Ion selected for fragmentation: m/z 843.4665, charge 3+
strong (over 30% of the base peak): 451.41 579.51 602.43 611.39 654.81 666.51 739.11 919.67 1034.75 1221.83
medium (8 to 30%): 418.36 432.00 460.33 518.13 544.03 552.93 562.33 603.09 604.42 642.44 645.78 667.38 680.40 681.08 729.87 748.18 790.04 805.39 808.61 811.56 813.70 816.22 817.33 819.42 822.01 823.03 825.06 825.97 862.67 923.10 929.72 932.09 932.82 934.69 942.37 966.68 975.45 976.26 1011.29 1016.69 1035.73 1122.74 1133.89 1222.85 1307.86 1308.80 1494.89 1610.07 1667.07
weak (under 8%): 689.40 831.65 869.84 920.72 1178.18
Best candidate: (tmtpro)-LSVSGADTSVSSVDGPVSQK(tmtpro) (near certain)
PTMs: a TMTpro tag on the N-terminus and a TMTpro tag on K20
Elemental formula: C95[13C]14H184N24[15N]4O39
Explained intensity: 68%
Cleavages seen: 13 of 19
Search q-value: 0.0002
Species: Homo sapiens
Explained peaks:
b1	418.36
y5^2	432.00
y1	451.41
y7^2	518.13
y2	579.51
b10-18^2	602.43
b3	604.42
b10^2	611.39
y10^2 or b11^2	654.81
y3	666.51
y3 isotope	667.38
b12-18^2	689.40
b13-18^2	739.11
b13^2	748.18
b14^2	805.39
b15-18^2	825.06
y5	862.67
y6	919.67
y6 isotope	920.72
b17-18^2	923.10
b17^2	932.09
b7	934.69
b18-18^2	966.68
y7-18	1016.69
y7	1034.75
b9	1122.74
y8	1133.89
b10	1221.83
b10 isotope	1222.85
y10	1307.86
b11	1308.80
b13	1494.89
b14	1610.07
b15	1667.07

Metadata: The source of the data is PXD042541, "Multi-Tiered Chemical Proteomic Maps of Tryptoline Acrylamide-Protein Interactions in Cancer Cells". Sample species: Homo sapiens. The study maps protein targets of stereochemically defined, alkyne-tagged tryptoline acrylamide electrophiles (stereoprobes) in human cancer cells. It combines protein-directed and cysteine-directed activity-based protein profiling of compound-treated cells. Each run appears to combine several compound treatments in one multiplexed sample. Recorded for this sample: strain: Ramos; material: cells. The enzyme used for digestion was trypsin. Frag. method: CID. Fragment masses are of low resolution, good to about 0.5 m/z.